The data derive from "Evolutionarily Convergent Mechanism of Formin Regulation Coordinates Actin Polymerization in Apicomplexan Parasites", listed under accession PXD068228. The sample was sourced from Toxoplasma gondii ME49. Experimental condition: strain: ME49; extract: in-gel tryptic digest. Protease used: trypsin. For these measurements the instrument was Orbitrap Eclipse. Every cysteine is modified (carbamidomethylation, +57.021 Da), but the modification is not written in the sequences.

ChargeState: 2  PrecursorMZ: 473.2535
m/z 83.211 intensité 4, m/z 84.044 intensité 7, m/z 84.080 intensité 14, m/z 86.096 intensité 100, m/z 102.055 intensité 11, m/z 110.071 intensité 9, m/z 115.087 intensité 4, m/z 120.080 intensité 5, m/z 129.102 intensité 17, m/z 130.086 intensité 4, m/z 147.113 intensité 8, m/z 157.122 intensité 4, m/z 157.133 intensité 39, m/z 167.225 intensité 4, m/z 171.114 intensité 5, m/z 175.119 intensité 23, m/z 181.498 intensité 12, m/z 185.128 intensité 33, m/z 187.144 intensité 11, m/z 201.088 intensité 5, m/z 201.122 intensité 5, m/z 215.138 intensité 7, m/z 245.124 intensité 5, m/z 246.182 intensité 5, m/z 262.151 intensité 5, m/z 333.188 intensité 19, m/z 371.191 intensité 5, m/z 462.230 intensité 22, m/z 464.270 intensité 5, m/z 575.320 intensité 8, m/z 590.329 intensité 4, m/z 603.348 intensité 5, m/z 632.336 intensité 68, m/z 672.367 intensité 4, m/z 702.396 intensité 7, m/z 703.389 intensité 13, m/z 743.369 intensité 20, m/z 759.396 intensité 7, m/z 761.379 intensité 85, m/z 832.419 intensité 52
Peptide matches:
- LAEGLEASR | 99%
Calculated mass: 944.4927 Da | Precursor mass error: -0.3 ppm | Explained intensity: 76% | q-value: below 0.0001 | Protein match: RRP12 HEAT domain-containing protein (TGME49_202980, S8GNM8) | Position in protein: 714-722 | Organism: Toxoplasma gondii | Observed mass: 944.492 Da | Residues whose order the peaks leave open: none
Peak annotations:
m/z 83.211 intensité 4 (unknown), m/z 84.044 intensité 7 (imm. E-H2O), m/z 84.080 intensité 14 (unknown), m/z 86.096 intensité 100 (imm. L/I), m/z 102.055 intensité 11 (imm. E), m/z 110.071 intensité 9 (unknown), m/z 115.087 intensité 4 (unknown), m/z 120.080 intensité 5 (unknown), m/z 129.102 intensité 17 (unknown), m/z 130.086 intensité 4 (unknown), m/z 147.113 intensité 8 (unknown), m/z 157.122 intensité 4 (unknown), m/z 157.133 intensité 39 (a2), m/z 167.225 intensité 4 (unknown), m/z 171.114 intensité 5 (int GL), m/z 175.119 intensité 23 (y1), m/z 181.498 intensité 12 (unknown), m/z 185.128 intensité 33 (b2), m/z 187.144 intensité 11 (unknown), m/z 201.088 intensité 5 (int AE), m/z 201.122 intensité 5 (unknown), m/z 215.138 intensité 7 (unknown), m/z 245.124 intensité 5 (y2-NH3), m/z 246.182 intensité 5 (unknown), m/z 262.151 intensité 5 (y2), m/z 333.188 intensité 19 (y3), m/z 371.191 intensité 5 (b4), m/z 462.230 intensité 22 (y4), m/z 464.270 intensité 5 (unknown), m/z 575.320 intensité 8 (y5), m/z 590.329 intensité 4 (unknown), m/z 603.348 intensité 5 (unknown), m/z 632.336 intensité 68 (y6), m/z 672.367 intensité 4 (unknown), m/z 702.396 intensité 7 (unknown), m/z 703.389 intensité 13 (unknown), m/z 743.369 intensité 20 (y7-H2O), m/z 759.396 intensité 7 (unknown), m/z 761.379 intensité 85 (y7), m/z 832.419 intensité 52 (y8)